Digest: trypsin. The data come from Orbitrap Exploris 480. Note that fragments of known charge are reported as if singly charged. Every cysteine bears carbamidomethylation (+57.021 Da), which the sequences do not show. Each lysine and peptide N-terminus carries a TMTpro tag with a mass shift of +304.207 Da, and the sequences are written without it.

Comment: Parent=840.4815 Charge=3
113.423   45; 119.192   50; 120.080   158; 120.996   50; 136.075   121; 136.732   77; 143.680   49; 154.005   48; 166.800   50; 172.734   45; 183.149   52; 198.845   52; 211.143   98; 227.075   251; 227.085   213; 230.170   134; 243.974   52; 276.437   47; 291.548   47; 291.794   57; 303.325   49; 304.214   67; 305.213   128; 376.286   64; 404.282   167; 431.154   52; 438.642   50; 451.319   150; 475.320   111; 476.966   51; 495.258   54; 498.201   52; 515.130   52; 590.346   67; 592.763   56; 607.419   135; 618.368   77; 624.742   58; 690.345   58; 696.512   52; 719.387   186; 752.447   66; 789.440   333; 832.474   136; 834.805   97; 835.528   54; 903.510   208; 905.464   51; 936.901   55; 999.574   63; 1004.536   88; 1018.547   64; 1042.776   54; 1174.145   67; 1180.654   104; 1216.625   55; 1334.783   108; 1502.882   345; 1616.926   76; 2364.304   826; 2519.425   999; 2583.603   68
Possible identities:
1) VADELANPASAILDIDRK (almost certain)
Calculated monoisotopic mass: 2518.4252 Da
Explained intensity: 42%
Backbone bonds with an ion: 11 of 17
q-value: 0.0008
Specificity: one end was not made by the enzyme
Order taken from the database: P8-A9, S10-D14, I15-D16
Fragment matches:
precursor: 2519.425
y11: 1502.882
b6: 903.510
b4: 719.387
b1: 404.282
y1: 451.319
b5: 832.474
y2: 607.419
intact tag: 305.213
b2: 475.320
y9: 1334.783
precursor-17^3: 834.805
y12: 1616.926
y2^2: 304.214
b3: 590.346
a1: 376.286
y4: 835.528